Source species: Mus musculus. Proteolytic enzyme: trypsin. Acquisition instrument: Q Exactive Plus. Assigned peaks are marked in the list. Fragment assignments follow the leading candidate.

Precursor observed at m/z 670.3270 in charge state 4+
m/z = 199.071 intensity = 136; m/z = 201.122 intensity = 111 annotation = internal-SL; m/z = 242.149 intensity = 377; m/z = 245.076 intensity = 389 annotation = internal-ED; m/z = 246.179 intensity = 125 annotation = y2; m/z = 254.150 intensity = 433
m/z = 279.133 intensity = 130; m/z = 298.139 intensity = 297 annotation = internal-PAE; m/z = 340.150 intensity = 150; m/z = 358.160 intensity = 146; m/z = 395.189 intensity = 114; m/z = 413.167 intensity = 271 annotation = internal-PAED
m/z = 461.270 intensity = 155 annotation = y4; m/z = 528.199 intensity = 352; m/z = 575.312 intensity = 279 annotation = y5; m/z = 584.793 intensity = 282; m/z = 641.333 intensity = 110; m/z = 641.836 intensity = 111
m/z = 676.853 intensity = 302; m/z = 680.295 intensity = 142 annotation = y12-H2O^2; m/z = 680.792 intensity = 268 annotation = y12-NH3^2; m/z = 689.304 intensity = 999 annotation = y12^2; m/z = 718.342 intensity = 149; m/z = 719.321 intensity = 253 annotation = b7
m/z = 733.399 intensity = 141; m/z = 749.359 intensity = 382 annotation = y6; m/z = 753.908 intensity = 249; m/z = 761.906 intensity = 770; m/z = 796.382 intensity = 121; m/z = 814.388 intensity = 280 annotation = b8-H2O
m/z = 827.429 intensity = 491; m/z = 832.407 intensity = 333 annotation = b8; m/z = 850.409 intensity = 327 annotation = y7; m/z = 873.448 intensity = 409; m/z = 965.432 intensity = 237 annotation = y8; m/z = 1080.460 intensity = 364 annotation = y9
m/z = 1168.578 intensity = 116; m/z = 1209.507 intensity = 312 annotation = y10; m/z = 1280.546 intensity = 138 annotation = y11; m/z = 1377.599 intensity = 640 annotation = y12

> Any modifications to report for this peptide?
Yes, list propionamide on C20.

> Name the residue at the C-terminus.
Lysine (K)

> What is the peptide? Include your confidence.
VSTTENSLVALSVPAEDDTC(+71.04)NSQVK (fairly high, 90%)

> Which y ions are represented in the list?
y2, y4, y5, y6, y7, y8, y9, y10, y11 and y12.

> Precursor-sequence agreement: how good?
The error is +1.4 ppm, given a calculated m/z of 670.3261.

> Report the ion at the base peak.
Peak at m/z 689.304, assigned y12^2: the last 12 residues (PAEDDTCNSQVK), charge 2+.

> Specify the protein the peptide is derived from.
LIM domain and actin-binding protein 1 (Lima1, Q9ERG0), residues 323 to 347.